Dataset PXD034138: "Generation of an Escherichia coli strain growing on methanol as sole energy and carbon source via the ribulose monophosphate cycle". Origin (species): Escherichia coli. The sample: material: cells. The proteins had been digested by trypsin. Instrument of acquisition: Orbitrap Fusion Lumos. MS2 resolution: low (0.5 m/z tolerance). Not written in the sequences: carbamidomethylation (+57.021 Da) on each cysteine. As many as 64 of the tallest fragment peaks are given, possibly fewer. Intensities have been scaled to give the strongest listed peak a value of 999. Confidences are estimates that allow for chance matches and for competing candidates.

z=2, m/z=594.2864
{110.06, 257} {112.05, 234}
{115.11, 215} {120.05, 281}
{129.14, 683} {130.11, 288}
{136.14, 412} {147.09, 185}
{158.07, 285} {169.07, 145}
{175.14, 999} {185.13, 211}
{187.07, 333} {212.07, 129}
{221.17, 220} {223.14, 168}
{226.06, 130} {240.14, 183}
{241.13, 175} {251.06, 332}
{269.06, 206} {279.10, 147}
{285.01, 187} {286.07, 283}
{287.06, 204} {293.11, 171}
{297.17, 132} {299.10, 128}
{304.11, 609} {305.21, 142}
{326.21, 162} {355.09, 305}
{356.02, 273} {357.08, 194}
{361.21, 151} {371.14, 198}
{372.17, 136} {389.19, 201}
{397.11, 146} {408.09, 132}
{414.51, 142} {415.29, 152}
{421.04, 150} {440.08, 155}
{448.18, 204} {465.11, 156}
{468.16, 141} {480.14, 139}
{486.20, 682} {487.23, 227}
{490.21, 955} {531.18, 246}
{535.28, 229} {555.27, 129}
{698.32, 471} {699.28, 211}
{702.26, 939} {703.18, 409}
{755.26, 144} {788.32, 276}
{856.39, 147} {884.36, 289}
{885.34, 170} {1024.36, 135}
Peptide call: LTRDPDGEER, 99%
Elemental formula: C47H78N16O20 | Bonds covered: 6 of 9 | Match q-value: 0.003 | Source protein: NADH-quinone oxidoreductase subunit I (nuoI, P0AFD8) | Protein positions: 50-59 | Measured neutral mass: 1186.558 Da | Order not shown by the fragments: L1-R3, P5-D6
Ion assignments: 158.07 [y1-NH3] | 175.14 [y1] | 187.07 [a2] | 286.07 [y2-H2O] | 304.11 [y2] | 371.14 [b3] | 468.16 [b4-H2O] | 486.20 [b4] | 490.21 [y4] | 555.27 [a5] | 698.32 [b6] | 699.28 [b6 isotope] | 702.26 [y6] | 703.18 [y6 isotope] | 755.26 [b7] | 856.39 [a8] | 884.36 [b8] | 885.34 [b8 isotope]